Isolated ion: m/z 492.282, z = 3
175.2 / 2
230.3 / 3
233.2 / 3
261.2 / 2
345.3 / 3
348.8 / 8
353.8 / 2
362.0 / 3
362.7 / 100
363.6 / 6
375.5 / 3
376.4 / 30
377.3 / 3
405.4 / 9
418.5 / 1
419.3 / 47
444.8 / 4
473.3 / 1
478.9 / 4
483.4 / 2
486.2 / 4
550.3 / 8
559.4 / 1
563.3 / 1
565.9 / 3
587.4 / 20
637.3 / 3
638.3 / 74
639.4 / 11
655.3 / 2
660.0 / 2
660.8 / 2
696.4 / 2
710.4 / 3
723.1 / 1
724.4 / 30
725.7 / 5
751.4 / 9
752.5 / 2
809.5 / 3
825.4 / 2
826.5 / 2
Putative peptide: (tmt)-DIEHIFDK(tmt)
Conf.: 0.99
Elemental formula: C62[13C]8H109N13[15N]2O19; Calculated mass: 1473.8233 Da; Intensity explained: 80%; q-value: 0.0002; Source protein: Serine/arginine-rich splicing factor 4 (PAPYR_10565, A0ABQ8U5N9); Organism: Paratrimastix pyriformis; Observed mass: 1473.824 Da; Order taken from the database: I2-E3, F6-D7
Peak assignments:
- 638.3: y3
- 751.4: y4
- 444.8: y5²⁺
- 565.9: y7²⁺
- 345.3: b1
- 587.4: b3
- 724.4: b4
- 362.7: b4²⁺
- 419.3: b5²⁺
- 550.3: b7²⁺
- 376.4: y1 or y4²⁺
- 639.4: y3 13C
- 752.5: y4 13C

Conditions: This one is from Paratrimastix pyriformis. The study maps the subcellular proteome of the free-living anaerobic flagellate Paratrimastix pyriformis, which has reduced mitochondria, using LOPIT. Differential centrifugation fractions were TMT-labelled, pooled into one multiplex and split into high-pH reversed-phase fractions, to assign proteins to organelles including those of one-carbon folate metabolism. Digestion: trypsin. The mass spectrometer used was Orbitrap Fusion, with CID as the fragmentation method. Fragments were measured at unit resolution, so match them within 0.5 m/z.